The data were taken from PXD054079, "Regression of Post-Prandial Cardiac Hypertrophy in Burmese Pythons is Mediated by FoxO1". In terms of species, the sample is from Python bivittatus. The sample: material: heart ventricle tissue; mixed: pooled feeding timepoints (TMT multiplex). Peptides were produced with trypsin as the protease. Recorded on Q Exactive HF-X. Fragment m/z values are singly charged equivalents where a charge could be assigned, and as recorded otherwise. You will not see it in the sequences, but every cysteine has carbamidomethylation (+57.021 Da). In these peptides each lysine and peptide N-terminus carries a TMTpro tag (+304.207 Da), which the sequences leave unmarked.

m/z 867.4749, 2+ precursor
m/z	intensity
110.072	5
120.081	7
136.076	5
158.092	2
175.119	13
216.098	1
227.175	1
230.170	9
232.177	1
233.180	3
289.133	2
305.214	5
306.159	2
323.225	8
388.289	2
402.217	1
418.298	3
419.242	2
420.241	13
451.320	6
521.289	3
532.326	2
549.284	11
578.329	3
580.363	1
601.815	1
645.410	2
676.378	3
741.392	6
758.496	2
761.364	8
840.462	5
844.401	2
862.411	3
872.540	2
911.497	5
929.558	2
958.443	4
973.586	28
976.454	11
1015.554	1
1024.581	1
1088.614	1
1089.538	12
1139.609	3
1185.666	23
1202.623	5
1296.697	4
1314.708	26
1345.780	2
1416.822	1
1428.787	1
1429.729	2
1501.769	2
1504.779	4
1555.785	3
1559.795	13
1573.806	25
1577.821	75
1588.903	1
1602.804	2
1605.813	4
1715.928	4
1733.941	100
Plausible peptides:
#1 DEPDTNLLLLMR (confidence 99%)
Modified residues: only the fixed ones; Formula: C69[13C]7H129N17[15N]2O24S; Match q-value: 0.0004
Fragment ions:
- y1-NH3+, 158.092
- y1+, 175.119
- y2-NH3+, 289.133
- cleaved tag, 305.214
- y2+, 306.159
- y3-NH3+, 402.217
- y3+, 419.242
- b1+, 420.241
- a2+, 521.289
- y4+, 532.326
- b2+, 549.284
- y5+, 645.410
- y6+, 758.496
- b4+, 761.364
- b5-H2O+, 844.401
- b5+, 862.411
- y7+, 872.540
- b6-H2O+, 958.443
- y8+, 973.586
- b6+, 976.454
- y9+, 1088.614
- b7+, 1089.538
- y10+, 1185.666
- b8+, 1202.623
- y11-H2O+, 1296.697
- y11+, 1314.708
- b10+, 1428.787
- precursor+, 1733.941